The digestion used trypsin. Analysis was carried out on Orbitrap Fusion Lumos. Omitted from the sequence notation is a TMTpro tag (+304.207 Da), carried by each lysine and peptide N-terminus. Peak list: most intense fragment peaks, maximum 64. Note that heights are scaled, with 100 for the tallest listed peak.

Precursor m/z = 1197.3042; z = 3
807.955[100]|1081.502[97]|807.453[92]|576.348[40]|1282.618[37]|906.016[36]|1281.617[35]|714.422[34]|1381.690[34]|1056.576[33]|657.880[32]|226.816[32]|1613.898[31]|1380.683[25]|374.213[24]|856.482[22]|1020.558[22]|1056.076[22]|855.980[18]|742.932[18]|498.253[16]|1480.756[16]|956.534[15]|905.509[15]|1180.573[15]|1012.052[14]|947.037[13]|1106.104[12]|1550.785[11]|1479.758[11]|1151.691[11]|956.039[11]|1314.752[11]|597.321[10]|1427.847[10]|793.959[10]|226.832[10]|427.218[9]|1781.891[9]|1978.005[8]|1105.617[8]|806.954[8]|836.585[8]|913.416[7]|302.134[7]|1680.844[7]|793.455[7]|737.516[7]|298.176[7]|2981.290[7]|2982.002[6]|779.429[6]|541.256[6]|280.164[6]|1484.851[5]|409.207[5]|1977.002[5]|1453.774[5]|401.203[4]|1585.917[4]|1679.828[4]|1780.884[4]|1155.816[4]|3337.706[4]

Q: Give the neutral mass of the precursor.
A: First m/z − 1.00728, then × 3: 3588.891 Da.

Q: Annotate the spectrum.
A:
m/z 374.213: y3+
m/z 913.416: y7+
m/z 1081.502: y9+
m/z 541.256: y9++
m/z 1180.573: y10+
m/z 1281.617: y11+
m/z 1380.683: y12+
m/z 1479.758: y13+
m/z 1550.785: y14+
m/z 1679.828: y15+
m/z 1780.884: y16+
m/z 1977.002: y18+
m/z 737.516: b1+
m/z 836.585: b2+
m/z 1151.691: b5+
m/z 576.348: b5++
m/z 1314.752: b6+
m/z 657.880: b6++
m/z 1427.847: b7+
m/z 714.422: b7++
m/z 1484.851: b8+
m/z 742.932: b8++
m/z 1613.898: b9+
m/z 807.453: b9++
m/z 855.980: b10++
m/z 905.509: b11++
m/z 956.039: b12++
m/z 1020.558: b13++
m/z 1056.076: b14++
m/z 1105.617: b15++
m/z 947.037: b12-H2O++
m/z 1012.052: b13-NH3++
m/z 280.164: internal PVT-H2O
m/z 298.176: internal PVT
m/z 302.134: internal TEA
m/z 401.203: internal VTEA
m/z 427.218: internal EPVT
m/z 498.253: internal PVTEA
m/z 597.321: internal PVTEAV
m/z 807.955: b9++ M+1
m/z 856.482: b10++ M+1
m/z 956.534: b12++ M+1
m/z 1056.576: b14++ M+1
m/z 1282.618: y11+ M+1
m/z 1381.690: y12+ M+1
m/z 1480.756: y13+ M+1
m/z 1680.844: y15+ M+1
m/z 1781.891: y16+ M+1
m/z 1978.005: y18+ M+1

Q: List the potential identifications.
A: KVAEDYLGEPVTEAVVTVPAYFNDAQR
Posterior probability: 99%

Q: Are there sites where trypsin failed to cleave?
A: Count: 1. Location: after K1.